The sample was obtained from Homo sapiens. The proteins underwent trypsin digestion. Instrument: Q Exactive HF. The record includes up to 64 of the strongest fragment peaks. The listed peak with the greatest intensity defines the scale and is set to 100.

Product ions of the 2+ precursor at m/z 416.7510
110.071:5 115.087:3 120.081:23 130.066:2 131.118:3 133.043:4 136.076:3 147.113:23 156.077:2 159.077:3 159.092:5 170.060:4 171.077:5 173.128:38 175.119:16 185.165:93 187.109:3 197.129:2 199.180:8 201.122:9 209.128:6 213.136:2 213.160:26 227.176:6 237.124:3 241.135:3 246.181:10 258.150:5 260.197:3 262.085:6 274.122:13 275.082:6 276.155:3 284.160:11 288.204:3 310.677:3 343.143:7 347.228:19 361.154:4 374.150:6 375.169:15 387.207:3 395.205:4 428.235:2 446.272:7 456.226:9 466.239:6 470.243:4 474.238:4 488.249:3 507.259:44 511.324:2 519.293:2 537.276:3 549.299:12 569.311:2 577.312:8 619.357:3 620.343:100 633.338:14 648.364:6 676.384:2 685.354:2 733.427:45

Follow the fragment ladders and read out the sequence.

The precursor m/z of 416.7510 at charge 2+ translates to a neutral mass of 831.487 Da.

y ions: C-terminus first, starting mass water plus a proton (19.018):
y1 147.113: +128.095 = K
y2 246.181: +99.068 = V
y3 347.228: +101.047 = T
y4 507.259: +160.031 = C(+57.02)
y5 620.343: +113.084 = L/I
y6 733.427: +113.084 = L/I
Delta (MH+ - last y): 99.07 = V

The matched peptide reads VLIC(cam)TVK and has a calculated mass of 831.489 Da. Caveat: nothing in these steps tells L from I.

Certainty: firm
Assigned peaks: immonium C(cam) = 133.04, y1 = 147.11, internal TV-CO = 173.13, a2 = 185.17, internal LI-CO = 199.18, internal TV = 201.12, b2 = 213.16, internal LI = 227.18, y2 = 246.18, internal C(cam)T = 262.09, internal IC(cam) = 274.12, y5++ = 310.68, internal C(cam)TV-H2O = 343.14, y3 = 347.23, internal C(cam)TV = 361.15, internal IC(cam)T = 375.17, internal LIC(cam) = 387.21, internal IC(cam)TV = 474.24, y4 = 507.26, b5-H2O = 569.31, y5 = 620.34, y6 = 733.43